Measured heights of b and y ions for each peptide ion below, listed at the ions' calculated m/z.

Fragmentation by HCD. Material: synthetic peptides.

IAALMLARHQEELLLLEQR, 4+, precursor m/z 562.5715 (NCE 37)
175.119 (45) <y1>
185.128 (36) <b2>
256.166 (25) <b3>
303.178 (52) <y2>
432.220 (45) <y3>
545.304 (80) <y4>
617.840 (25) <b11++>
658.388 (56) <y5>
682.361 (100) <b12++>
738.903 (33) <b13++>
771.472 (24) <y6>
795.445 (9) <b14++>
817.952 (11) <y13++>
874.494 (18) <y14++>
940.015 (20) <y15++>

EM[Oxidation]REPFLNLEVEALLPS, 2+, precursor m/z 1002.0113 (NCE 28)
203.103 (100) <y2>
277.085 (1) <b2>
316.187 (15) <y3>
433.186 (2) <b3>
517.242 (7) <b8++>
562.229 (7) <b4>
573.784 (13) <b9++>
638.306 (45) <b10++>
687.840 (27) <b11++>
752.361 (43) <b12++>
787.880 (31) <b13++>
806.350 (5) <b6>
844.422 (6) <b14++>
919.434 (9) <b7>
1033.477 (8) <b8>
1146.561 (9) <b9>
1275.604 (13) <b10>
1374.672 (4) <b11>
1503.715 (2) <b12>
1574.752 (6) <b13>
1687.836 (6) <b14>
1800.920 (14) <b15>

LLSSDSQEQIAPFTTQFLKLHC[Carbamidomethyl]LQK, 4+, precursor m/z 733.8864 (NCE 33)
147.113 (19) <y1>
227.175 (34) <b2>
229.120 (6) <y5+++>
275.171 (7) <y2>
314.207 (4) <b3>
388.255 (6) <y3>
516.266 (10) <b5>
548.286 (17) <y4>
587.655 (24) <y14+++>
603.298 (7) <b6>
685.345 (19) <y5>
708.395 (9) <y11++>
731.357 (12) <b7>
734.729 (9) <y18+++>
758.919 (18) <y12++>
798.429 (13) <y6>
832.453 (12) <y13++>
860.400 (11) <b8>
880.979 (100) <y14++>
916.498 (36) <y15++>
926.524 (16) <y7>
973.040 (7) <y16++>
988.458 (27) <b9>
1039.608 (10) <y8>
1186.677 (10) <y9>
1415.783 (5) <y11>

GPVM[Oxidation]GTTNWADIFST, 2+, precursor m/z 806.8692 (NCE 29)
120.066 (13) <y1>
155.081 (9) <b2>
207.098 (27) <y2>
254.150 (16) <b3>
354.166 (16) <y3>
401.185 (15) <b4>
458.207 (7) <b5>
559.254 (11) <b6>
660.302 (6) <b7>
774.345 (21) <b8>
960.424 (10) <b9>
1031.462 (9) <b10>
1146.488 (100) <b11>
1259.573 (27) <b12>
1406.641 (4) <b13>

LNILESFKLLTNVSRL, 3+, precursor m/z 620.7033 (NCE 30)
132.102 (18) <y1>
228.134 (100) <b2>
341.218 (32) <b3>
345.201 (3) <y6++>
375.235 (13) <y3>
454.302 (6) <b4>
474.303 (10) <y4>
522.332 (12) <y9++>
588.346 (20) <y5>
595.866 (9) <y10++>
639.382 (31) <y11++>
689.394 (52) <y6>
703.904 (45) <y12++>
760.446 (76) <y13++>
802.478 (32) <y7>
816.988 (53) <y14++>
874.009 (25) <y15++>
915.562 (29) <y8>
1043.657 (9) <y9>
1058.625 (6) <b9>

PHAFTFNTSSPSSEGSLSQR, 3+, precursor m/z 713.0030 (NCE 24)
175.119 (2) <y1>
235.119 (7) <b2>
303.178 (2) <y2>
306.156 (1) <b3>
351.174 (1) <b6++>
390.210 (10) <y3>
408.195 (6) <b7++>
432.215 (2) <y8++>
453.224 (3) <b4>
458.719 (12) <b8++>
502.235 (3) <b9++>
503.294 (5) <y4>
524.257 (100) <y10++>
545.751 (2) <b10++>
554.272 (4) <b5>
567.773 (20) <y11++>
590.326 (6) <y5>
594.278 (2) <b11++>
611.289 (2) <y12++>
637.794 (2) <b12++>
647.347 (28) <y6>
661.813 (1) <y13++>
681.310 (1) <b13++>
701.341 (18) <b6>
745.831 (2) <b14++>
774.342 (1) <b15++>
776.390 (10) <y7>
815.383 (8) <b7>
817.858 (1) <b16++>
863.422 (12) <y8>
874.400 (1) <b17++>
916.427 (5) <y17++>
916.431 (5) <b8>
917.916 (1) <b18++>
950.454 (11) <y9>
1003.463 (6) <b9>
1047.506 (42) <y10>
1090.495 (18) <b10>
1134.539 (9) <y11>
1221.571 (4) <y12>
1274.580 (1) <b12>
1322.618 (1) <y13>

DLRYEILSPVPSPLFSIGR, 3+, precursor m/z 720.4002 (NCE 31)
175.119 (4) <y1>
229.118 (3) <b2>
395.235 (33) <y7++>
432.257 (5) <y4>
438.751 (4) <y8++>
452.250 (2) <b7++>
487.277 (35) <y9++>
495.766 (6) <b8++>
536.811 (2) <y10++>
544.293 (12) <b9++>
579.325 (12) <y5>
585.338 (2) <y11++>
642.353 (1) <b11++>
677.325 (5) <b5>
692.409 (3) <y6>
789.462 (27) <y7>
876.494 (8) <y8>
903.493 (14) <b7>
973.547 (100) <y9>
990.525 (27) <b8>
1072.615 (3) <y10>
1169.668 (9) <y11>
1186.647 (27) <b10>

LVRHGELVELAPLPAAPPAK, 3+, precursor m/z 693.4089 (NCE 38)
147.113 (10) <y1>
213.160 (3) <b2>
218.150 (3) <y2>
242.150 (3) <y5++>
282.174 (4) <b5++>
315.203 (15) <y3>
326.195 (17) <y7++>
346.696 (28) <b6++>
369.261 (6) <b3>
403.238 (49) <b7++>
412.255 (100) <y4>
452.772 (22) <b8++>
483.293 (13) <y5>
506.320 (2) <b4>
517.293 (41) <b9++>
554.330 (4) <y6>
563.341 (2) <b5>
573.835 (7) <b10++>
609.354 (1) <b11++>
651.382 (36) <y7>
692.384 (26) <b6>
764.466 (3) <y8>
805.468 (21) <b7>
861.519 (19) <y9>
904.536 (7) <b8>
932.556 (3) <y10>
1033.579 (21) <b9>
1146.663 (4) <b10>
1217.700 (4) <b11>

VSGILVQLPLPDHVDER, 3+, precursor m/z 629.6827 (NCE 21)
187.108 (14) <b2>
244.129 (8) <b3>
304.162 (11) <y2>
357.213 (19) <b4>
434.201 (5) <y7++>
470.297 (17) <b5>
539.270 (26) <y9++>
569.366 (10) <b6>
595.812 (17) <y10++>
659.841 (35) <y11++>
685.396 (1) <b13++>
697.424 (5) <b7>
709.375 (66) <y12++>
765.917 (100) <y13++>
792.443 (5) <b15++>
810.508 (5) <b8>
822.459 (5) <y14++>
850.970 (44) <y15++>
867.396 (7) <y7>
894.486 (28) <y16++>
1077.532 (13) <y9>
1190.616 (2) <y10>

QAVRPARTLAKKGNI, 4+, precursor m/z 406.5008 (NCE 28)
132.102 (9) <y1>
200.103 (1) <b2>
246.145 (1) <y2>
390.244 (3) <y11+++>
398.247 (16) <b11+++>
431.261 (3) <y4>
442.277 (16) <y12+++>
459.953 (5) <b13+++>
475.300 (23) <y13+++>
497.967 (27) <b14+++>
498.979 (57) <y14+++>
532.820 (2) <b10++>
536.335 (100) <y10++>
559.356 (2) <y5>
584.862 (18) <y11++>
596.867 (3) <b11++>
630.393 (2) <y6>